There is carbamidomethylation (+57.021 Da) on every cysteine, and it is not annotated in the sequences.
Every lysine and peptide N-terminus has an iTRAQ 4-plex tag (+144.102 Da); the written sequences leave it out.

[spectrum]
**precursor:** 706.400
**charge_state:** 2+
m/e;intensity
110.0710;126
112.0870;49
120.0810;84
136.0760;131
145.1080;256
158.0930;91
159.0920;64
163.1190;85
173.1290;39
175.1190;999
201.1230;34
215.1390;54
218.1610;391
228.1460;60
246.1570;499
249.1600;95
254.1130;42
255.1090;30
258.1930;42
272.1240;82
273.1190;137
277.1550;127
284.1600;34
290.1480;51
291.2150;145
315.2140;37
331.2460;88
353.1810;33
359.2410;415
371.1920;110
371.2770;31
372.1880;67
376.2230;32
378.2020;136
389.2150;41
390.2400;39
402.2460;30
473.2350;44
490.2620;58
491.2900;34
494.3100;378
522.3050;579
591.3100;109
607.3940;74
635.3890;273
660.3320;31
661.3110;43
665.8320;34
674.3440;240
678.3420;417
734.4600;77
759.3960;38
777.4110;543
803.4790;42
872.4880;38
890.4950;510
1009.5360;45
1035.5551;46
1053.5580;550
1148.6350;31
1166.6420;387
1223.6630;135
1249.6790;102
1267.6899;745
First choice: TLYLVSTTVDR
Conf.: almost certain, 99%
Elemental formula: C60[13C]3H106N15[15N]O20
Explained intensity: 75%
Taxon: Mus musculus
Order taken from the database: none
Fragment matches:
| m/z | ion |
|---|---|
| 112.0870 | R-NH3 immonium |
| 136.0760 | Y immonium |
| 145.1080 | tag ion |
| 158.0930 | y_1-NH3 |
| 173.1290 | int. TV-CO |
| 175.1190 | y_1 |
| 201.1230 | int. TV |
| 218.1610 | a_1 |
| 246.1570 | b_1 |
| 249.1600 | int. LY-CO |
| 273.1190 | y_2-NH3 |
| 277.1550 | int. LY |
| 290.1480 | y_2 |
| 331.2460 | a_2 |
| 359.2410 | b_2 |
| 372.1880 | y_3-NH3 |
| 376.2230 | int. YLV |
| 389.2150 | y_3 |
| 390.2400 | int. LYL |
| 473.2350 | y_4-NH3 |
| 490.2620 | y_4 |
| 494.3100 | a_3 |
| 522.3050 | b_3 |
| 591.3100 | y_5 |
| 607.3940 | a_4 |
| 635.3890 | b_4 |
| 660.3320 | y_6-H2O |
| 661.3110 | y_6-NH3 |
| 678.3420 | y_6 |
| 734.4600 | b_5 |
| 759.3960 | y_7-H2O |
| 777.4110 | y_7 |
| 803.4790 | b_6-H2O |
| 872.4880 | y_8-H2O |
| 890.4950 | y_8 |
| 1035.5551 | y_9-H2O |
| 1053.5580 | y_9 |
| 1148.6350 | y_10-H2O |
| 1166.6420 | y_10 |

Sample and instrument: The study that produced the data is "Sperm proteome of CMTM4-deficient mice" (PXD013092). Biological source: Mus musculus. Conditions of this sample: material: sperm; itraq mix: Cmtm4 knockout and wild type. The proteins were cleaved with trypsin. Spectrometer: Q Exactive.